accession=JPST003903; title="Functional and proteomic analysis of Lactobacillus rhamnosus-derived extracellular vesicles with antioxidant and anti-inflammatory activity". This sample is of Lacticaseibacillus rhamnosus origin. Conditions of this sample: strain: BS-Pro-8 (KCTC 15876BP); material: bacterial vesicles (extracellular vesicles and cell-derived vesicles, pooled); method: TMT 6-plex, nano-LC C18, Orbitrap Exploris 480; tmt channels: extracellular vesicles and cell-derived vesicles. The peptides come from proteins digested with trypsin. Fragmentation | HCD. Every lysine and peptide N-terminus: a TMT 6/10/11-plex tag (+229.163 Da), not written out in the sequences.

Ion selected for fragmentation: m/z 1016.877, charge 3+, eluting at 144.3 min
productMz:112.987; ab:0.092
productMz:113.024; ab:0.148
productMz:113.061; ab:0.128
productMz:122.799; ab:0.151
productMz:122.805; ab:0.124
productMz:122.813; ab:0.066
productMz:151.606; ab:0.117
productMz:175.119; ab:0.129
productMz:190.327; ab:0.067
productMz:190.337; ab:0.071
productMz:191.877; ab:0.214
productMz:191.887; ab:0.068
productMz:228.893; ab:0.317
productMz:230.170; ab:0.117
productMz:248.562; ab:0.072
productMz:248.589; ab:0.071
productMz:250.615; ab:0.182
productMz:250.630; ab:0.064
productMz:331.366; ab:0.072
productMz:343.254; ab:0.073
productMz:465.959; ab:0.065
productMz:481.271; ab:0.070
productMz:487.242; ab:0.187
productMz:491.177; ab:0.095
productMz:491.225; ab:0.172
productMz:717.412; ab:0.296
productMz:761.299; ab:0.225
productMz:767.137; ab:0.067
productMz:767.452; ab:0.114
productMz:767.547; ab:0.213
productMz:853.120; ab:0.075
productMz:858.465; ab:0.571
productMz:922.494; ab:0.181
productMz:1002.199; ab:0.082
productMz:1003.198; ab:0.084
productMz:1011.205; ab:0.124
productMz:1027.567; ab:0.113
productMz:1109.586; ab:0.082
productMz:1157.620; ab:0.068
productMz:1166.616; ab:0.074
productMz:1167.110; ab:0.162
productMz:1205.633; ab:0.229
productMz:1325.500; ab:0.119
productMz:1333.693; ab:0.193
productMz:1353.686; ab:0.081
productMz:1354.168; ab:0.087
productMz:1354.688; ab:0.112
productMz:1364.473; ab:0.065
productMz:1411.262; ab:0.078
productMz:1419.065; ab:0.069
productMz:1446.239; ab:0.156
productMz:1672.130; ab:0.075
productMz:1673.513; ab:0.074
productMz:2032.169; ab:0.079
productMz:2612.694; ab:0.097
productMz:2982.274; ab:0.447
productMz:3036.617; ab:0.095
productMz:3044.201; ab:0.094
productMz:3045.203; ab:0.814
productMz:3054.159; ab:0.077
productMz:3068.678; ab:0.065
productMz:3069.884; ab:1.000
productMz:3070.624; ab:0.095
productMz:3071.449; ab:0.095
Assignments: 175.119 y1+ +R; 717.412 y7+; 1205.633 y11+; 1333.693 y12+ +Q; 1353.686 y24++; 343.254 b1+ +L; 481.271 b6++; 858.465 b13++; 922.494 b14++ +Q; 1027.567 b16++ +PL; 1166.616 b18++ +YD; 1157.620 b18-H2O++; 1011.205 precursor-NH3+++; 230.170 cleaved tag; 1167.110 b18++ iso1
ID: LTEMTRPQLTSIDQPLYDIGAVAMR
Est. probability: 0.90
Modifications: only the fixed ones | Calculated monoisotopic mass: 3047.5987 Da | Bonds covered: 7 of 24 | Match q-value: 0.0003 | From protein: Catabolite control protein A (ccpA, A0A0D6U6J0) | Location: 280-304 | Observed mass: 3047.609 Da | Stretches of unproven order: T2-R6, P7-D13, P15-L16, Y17-D18, I19-M24